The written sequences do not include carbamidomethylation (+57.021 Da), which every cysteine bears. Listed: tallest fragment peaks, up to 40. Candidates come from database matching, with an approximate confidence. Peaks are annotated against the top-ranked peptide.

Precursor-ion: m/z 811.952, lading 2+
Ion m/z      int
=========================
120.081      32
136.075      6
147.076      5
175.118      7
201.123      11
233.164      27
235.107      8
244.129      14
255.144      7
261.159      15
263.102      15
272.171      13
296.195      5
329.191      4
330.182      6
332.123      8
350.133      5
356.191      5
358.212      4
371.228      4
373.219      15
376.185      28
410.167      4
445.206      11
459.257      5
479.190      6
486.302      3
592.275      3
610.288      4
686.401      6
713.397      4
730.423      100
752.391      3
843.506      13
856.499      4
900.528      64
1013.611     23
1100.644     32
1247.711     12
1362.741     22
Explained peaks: 730.423 y6 | 900.528 y8 | 120.081 immonium F | 1100.644 y10 | 376.185 b3 | 233.164 a2 | 1013.611 y9 | 1362.741 y12 | 261.159 b2 | 373.219 y3 | 263.102 int FD | 843.506 y7 | 272.171 y2 | 1247.711 y11 | 201.123 int SL | 332.123 int DFS-H2O | 235.107 int FS | 175.118 y1 | 255.144 y2-NH3 | 459.257 int PFIT | 350.133 int DFS | 356.191 y3-NH3 | 410.167 int FDF | 358.212 int IPF | 713.397 y6-NH3 | 371.228 int SLGI | 610.288 b5 | 486.302 y4 | 592.275 b5-H2O
First choice: IFDFSLGIPFITPR [confident, 99%]
Elemental formula: C80H119N17O19 | Theoretical neutral mass: 1621.8868 Da | Share of listed intensity explained: 88% | Bond coverage: 11 of 13 | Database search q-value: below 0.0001 | Organism: Phaeodactylum tricornutum | Residues the ladder does not order: I1-F2, P9-F10

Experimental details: The analysed material came from Phaeodactylum tricornutum. Experimental condition: material: cells. Protease used: trypsin. Note that the instrument was Q Exactive Plus.